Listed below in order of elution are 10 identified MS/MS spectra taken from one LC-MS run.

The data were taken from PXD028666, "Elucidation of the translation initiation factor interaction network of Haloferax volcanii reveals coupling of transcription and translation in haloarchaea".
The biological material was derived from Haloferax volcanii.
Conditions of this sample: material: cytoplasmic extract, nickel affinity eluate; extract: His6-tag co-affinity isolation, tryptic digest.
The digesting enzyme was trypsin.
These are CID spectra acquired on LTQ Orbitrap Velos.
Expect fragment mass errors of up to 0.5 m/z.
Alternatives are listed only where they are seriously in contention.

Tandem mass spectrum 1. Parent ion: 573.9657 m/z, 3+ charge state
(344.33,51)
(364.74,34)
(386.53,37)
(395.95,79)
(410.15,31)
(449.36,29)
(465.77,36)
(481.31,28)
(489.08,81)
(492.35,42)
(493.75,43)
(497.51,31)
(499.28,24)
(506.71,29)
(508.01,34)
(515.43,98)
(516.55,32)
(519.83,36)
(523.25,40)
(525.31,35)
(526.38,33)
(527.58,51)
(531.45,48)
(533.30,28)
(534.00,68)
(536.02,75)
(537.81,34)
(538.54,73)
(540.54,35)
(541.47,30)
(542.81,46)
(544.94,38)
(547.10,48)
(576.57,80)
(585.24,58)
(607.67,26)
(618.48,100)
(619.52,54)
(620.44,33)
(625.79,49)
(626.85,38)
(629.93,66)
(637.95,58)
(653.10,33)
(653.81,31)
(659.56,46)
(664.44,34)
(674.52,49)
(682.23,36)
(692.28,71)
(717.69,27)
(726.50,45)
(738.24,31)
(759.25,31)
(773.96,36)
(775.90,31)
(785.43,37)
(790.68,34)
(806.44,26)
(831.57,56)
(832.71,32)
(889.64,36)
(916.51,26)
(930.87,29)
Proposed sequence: RGDVSQM[Oxidation]VNVSVKER 90%
Molecular formula: C69H122N24O25S | Bonds covered: 6 of 14
Peak annotations:
y(4) 531.45
y(5) 618.48
y(6) 717.69
y(7) 831.57
y(8) 930.87
b(5) 515.43
b(7)++ 395.95
b(5) isotope 516.55
y(5) isotope 619.52
y(7) isotope 832.71

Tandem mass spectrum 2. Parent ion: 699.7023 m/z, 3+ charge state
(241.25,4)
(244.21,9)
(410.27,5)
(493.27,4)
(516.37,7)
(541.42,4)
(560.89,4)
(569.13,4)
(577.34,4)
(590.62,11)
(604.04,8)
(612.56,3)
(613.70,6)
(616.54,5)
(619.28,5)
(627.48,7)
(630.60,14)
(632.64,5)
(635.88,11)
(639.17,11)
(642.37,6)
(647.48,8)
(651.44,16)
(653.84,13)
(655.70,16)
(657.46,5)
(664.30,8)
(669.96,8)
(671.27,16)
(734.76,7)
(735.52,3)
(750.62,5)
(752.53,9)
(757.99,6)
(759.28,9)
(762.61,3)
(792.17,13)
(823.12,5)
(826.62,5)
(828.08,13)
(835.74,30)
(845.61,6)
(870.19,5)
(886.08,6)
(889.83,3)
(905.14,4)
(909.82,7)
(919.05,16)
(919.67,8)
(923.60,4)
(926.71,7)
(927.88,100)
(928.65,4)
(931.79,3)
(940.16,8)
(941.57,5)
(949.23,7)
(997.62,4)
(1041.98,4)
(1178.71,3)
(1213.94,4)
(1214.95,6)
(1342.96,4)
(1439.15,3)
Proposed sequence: SITGSALNKGQGVKGPSSPSPQ 90%
Molecular formula: C88H149N27O32 | Bonds covered: 7 of 21
Peak annotations:
y(2) 244.21
y(18)++ 870.19
y(20)++ 949.23
b(14)++ 671.27
b(17)++ 792.17
b(18)++ 835.74
b(20)++ 927.88
b(21)+++ 651.44
y(4)-H2O 410.27

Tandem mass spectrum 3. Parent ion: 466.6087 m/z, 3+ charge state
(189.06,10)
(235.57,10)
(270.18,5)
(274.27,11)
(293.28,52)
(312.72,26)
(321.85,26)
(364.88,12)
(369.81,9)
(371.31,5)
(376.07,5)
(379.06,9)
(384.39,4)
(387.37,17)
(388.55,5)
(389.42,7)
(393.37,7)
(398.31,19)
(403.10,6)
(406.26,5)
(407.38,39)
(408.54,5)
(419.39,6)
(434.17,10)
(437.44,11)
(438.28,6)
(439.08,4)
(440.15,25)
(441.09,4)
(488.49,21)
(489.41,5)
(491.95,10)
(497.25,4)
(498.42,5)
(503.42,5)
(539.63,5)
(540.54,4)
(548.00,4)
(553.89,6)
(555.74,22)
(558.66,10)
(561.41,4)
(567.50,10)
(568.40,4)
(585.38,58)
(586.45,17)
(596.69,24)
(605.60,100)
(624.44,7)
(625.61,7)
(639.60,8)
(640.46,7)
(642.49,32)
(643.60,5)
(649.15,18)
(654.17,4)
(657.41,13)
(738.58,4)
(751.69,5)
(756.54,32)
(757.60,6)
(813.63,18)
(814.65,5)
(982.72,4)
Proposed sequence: TSVKPGSVGPTLVR 99%
Molecular formula: C61H108N18O19 | Bonds covered: 10 of 13
Peak annotations:
y(2) 274.27
y(3) 387.37
y(4) 488.49
y(5) 585.38
y(5)++ 293.28
y(6) 642.49
y(6)++ 321.85
y(10) 982.72
y(10)++ 491.95
y(11)++ 555.74
y(12)++ 605.60
y(13)++ 649.15
b(2) 189.06
b(7) 657.41
b(8) 756.54
b(8)++ 379.06
b(9) 813.63
b(9)++ 407.38
y(5)-H2O 567.50
y(6)-H2O 624.44
y(12)-H2O++ 596.69
b(8)-H2O++ 369.81
b(4)-H2O or b(9)-H2O++ 398.31
y(3) isotope 388.55
y(4) isotope 489.41
y(5) isotope 586.45
y(6) isotope 643.60
b(8) isotope 757.60
b(9) isotope 814.65

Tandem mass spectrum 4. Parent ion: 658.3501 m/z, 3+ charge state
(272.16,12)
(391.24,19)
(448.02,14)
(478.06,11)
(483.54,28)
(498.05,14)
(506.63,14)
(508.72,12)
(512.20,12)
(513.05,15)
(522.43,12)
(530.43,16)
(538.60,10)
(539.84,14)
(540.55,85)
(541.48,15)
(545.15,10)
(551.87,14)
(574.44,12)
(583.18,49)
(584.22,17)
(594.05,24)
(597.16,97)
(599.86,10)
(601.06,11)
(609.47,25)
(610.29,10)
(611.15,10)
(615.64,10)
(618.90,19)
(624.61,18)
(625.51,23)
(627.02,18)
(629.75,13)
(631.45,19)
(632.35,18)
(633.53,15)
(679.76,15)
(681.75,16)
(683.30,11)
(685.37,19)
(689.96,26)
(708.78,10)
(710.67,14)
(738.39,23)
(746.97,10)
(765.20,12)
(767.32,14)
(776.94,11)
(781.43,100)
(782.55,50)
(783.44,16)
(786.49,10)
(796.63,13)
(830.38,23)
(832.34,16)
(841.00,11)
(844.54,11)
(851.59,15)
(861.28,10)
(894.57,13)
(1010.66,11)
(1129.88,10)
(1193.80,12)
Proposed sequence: M[Oxidation]RIILHGGAGGIPGEPEPR 99%
Molecular formula: C85H141N27O25S | Bonds covered: 6 of 18
Peak annotations:
y(2) 272.16
y(7) 781.43
y(13) 1193.80
b(4) 530.43
b(9)++ 483.54
b(15)++ 738.39
b(17)++ 851.59
b(5)-H2O 625.51
b(8)++ or y(8)++ 448.02
b(10)++ or b(4)-H2O 512.20
y(11)++ or b(11)++ 540.55
b(12)++ or y(13)++ 597.16
y(8) or b(8) 894.57
y(7) isotope 782.55

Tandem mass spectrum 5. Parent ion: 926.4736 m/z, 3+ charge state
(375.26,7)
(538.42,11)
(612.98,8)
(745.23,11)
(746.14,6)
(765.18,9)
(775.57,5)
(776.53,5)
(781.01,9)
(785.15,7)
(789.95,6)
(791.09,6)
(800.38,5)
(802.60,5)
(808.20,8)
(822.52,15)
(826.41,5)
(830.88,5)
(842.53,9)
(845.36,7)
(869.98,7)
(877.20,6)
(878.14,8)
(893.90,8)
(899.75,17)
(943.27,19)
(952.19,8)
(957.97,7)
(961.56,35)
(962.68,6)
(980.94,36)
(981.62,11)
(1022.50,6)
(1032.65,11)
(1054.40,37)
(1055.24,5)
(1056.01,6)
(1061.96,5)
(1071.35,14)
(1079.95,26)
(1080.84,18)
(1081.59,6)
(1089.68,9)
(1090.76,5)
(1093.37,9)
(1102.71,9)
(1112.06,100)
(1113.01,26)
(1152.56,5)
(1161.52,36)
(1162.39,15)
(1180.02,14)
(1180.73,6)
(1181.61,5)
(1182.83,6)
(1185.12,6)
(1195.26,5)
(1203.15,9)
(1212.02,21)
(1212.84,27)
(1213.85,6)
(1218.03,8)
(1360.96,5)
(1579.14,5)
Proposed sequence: LGGQTVDM[Oxidation]GPVESSSVKKGETLADTVR 90%
Molecular formula: C115H197N33O44S | Bonds covered: 12 of 26
Peak annotations:
y(3) 375.26
y(7) 775.57
y(9) 961.56
y(10) 1089.68
y(18)++ 952.19
y(19)++ 980.94
y(20)++ 1054.40
y(22)++ 1161.52
y(23)++ 1212.02
y(23)+++ 808.20
y(25)+++ 869.98
b(11) 1071.35
b(16)++ 781.01
y(21)-H2O++ 1102.71
b(6)-H2O 538.42
b(8)-H2O 800.38
y(9) isotope 962.68
y(10) isotope 1090.76

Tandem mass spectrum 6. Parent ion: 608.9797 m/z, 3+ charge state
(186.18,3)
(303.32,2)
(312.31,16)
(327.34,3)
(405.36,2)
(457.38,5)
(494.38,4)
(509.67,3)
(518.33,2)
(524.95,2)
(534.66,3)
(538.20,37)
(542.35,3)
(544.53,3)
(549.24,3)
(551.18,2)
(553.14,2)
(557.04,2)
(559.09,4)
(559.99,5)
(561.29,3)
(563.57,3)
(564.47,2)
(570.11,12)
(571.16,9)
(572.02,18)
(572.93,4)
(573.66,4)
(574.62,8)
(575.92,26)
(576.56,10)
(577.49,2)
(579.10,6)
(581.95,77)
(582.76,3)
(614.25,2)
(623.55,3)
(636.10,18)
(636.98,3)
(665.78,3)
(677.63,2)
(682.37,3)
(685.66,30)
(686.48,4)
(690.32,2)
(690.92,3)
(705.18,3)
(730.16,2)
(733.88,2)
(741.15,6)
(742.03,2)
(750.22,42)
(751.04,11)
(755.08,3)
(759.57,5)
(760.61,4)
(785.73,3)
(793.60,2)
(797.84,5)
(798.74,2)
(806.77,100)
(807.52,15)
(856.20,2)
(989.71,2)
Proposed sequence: NVLEVKGFEADERYR 99%
Molecular formula: C80H125N23O26 | Bonds covered: 7 of 14
Peak annotations:
y(3) 494.38
y(4)++ 312.31
y(9)++ 572.02
y(10)++ 636.10
y(11)++ 685.66
y(12)++ 750.22
y(13)++ 806.77
b(3) 327.34
a(2) 186.18
y(13)+++ or b(5)-NH3 538.20

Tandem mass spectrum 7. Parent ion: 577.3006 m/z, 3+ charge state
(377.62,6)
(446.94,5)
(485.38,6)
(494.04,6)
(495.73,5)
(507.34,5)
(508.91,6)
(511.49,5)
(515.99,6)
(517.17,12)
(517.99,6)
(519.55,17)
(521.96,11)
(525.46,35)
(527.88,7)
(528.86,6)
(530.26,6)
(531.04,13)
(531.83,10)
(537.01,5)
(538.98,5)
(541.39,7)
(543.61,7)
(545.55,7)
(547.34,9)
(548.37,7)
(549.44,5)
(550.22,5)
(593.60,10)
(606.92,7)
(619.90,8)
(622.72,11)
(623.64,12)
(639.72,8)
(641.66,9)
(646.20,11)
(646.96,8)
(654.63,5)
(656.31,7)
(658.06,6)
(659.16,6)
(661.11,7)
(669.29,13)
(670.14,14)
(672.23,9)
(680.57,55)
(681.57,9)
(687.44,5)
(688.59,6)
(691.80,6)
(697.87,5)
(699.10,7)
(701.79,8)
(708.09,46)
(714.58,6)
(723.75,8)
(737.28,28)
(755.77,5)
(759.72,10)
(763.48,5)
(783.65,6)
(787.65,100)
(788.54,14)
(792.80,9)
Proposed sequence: GVTIDIAHQRFDTEK 99%
Molecular formula: C75H120N22O25 | Bonds covered: 7 of 14
Peak annotations:
y(8)++ 531.04
y(10)++ 622.72
y(11)++ 680.57
y(12)++ 737.28
y(13)++ 787.65
y(13)+++ 525.46
b(11)++ 619.90
b(14)++ 792.80

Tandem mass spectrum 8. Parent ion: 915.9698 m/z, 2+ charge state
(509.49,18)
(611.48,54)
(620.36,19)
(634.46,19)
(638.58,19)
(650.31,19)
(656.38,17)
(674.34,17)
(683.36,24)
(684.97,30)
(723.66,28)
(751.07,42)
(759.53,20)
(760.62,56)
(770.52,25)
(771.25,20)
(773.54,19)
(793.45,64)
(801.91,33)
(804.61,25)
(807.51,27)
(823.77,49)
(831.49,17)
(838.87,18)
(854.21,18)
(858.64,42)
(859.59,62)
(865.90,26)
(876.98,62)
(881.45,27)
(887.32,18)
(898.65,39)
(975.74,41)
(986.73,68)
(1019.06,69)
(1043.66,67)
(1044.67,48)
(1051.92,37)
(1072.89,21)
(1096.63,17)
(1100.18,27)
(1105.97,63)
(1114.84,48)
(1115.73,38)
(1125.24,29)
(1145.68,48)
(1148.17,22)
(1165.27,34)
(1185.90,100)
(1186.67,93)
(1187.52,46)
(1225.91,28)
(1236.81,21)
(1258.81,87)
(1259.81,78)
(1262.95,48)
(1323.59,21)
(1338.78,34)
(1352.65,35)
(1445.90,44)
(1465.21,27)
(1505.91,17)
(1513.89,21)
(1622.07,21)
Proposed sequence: DMGQTIAAGKVLEVNER 90%
Molecular formula: C76H131N23O27S | Bonds covered: 7 of 16
Peak annotations:
y(6) 759.53
y(7) 858.64
y(8) 986.73
y(9) 1043.66
y(10) 1114.84
y(11) 1185.90
y(12)++ 650.31
b(11) 1072.89
b(8)-H2O 770.52
y(9) isotope 1044.67
y(10) isotope 1115.73

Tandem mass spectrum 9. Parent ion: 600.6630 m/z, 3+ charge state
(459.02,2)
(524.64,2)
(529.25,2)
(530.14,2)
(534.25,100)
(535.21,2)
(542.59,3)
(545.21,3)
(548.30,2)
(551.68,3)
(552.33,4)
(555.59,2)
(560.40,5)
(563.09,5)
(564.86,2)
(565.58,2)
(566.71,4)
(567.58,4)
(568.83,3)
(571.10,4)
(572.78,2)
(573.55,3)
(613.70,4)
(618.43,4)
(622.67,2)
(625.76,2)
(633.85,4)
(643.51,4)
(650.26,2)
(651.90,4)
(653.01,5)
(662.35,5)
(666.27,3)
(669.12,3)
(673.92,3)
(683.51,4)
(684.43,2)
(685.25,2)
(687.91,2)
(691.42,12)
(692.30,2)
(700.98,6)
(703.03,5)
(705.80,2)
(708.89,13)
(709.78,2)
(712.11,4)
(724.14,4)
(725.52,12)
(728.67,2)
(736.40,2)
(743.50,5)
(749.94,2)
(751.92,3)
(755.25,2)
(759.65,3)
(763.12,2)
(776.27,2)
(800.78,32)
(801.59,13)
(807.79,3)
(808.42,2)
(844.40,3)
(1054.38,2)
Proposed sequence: LSPGDIIEIEGGKTTAAK 90%
Molecular formula: C78H134N20O28 | Bonds covered: 1 of 17
Peak annotations:
y(16)++ 800.78
b(10)++ or y(16)+++ 534.25

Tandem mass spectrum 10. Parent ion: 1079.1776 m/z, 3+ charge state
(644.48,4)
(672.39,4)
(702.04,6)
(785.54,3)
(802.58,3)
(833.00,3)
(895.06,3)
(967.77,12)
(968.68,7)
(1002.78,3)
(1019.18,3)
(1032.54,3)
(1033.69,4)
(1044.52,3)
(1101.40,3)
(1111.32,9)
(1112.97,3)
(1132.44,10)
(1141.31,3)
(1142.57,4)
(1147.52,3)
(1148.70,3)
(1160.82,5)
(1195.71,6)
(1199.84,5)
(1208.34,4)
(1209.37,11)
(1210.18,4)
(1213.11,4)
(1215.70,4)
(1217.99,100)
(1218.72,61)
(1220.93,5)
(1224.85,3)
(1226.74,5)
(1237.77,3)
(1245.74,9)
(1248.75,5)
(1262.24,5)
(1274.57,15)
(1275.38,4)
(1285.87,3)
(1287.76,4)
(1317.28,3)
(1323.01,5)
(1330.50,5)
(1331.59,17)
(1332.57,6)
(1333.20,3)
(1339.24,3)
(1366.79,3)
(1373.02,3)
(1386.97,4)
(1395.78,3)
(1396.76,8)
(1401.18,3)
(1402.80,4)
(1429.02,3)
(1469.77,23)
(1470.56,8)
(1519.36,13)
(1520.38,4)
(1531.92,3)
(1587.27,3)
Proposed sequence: AKVFENLPNTGMPTAFDDFEEFQRFER 90%
Molecular formula: C146H211N37O45S | Bonds covered: 5 of 26
Peak annotations:
y(15)++ 967.77
y(20)++ 1217.99
y(22)++ 1331.59
y(23)++ 1395.78
b(7) 802.58
b(20)++ 1112.97
y(20)-NH3++ 1209.37
y(21)++ or a(12) 1274.57